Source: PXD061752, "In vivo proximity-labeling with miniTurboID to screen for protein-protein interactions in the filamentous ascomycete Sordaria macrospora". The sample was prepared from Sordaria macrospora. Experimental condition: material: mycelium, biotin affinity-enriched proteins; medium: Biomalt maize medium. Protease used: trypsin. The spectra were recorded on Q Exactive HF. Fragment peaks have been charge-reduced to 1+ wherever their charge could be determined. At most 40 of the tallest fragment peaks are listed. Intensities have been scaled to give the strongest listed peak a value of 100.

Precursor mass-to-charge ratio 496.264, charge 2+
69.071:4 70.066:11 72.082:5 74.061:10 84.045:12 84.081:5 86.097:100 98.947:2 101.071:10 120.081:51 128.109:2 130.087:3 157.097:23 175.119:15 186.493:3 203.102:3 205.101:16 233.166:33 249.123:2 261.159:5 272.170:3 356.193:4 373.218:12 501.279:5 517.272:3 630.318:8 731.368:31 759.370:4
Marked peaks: 175.119 y1 +R, 373.218 y3 +PT, 501.279 y4 +Q, 630.318 y5 +E, 731.368 y6 +T, 261.159 b2 +IF, 356.193 y3-NH3, 233.166 a2, 249.123 FT internal, 70.066 immonium P, 74.061 immonium T, 84.045 immonium E-H2O, 86.097 immonium L/I, 101.071 immonium Q, 120.081 immonium F
What it could be: {"IFTEQPTR": "99%"}
PTMs: none | Elemental formula: C44H70N12O14 | Calculated mass: 990.5134 Da | Matched intensity: 80% | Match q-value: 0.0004 | Taxon: Sordaria macrospora | Observed mass: 990.513 Da | Residues whose order the peaks leave open: I1-F2, P6-T7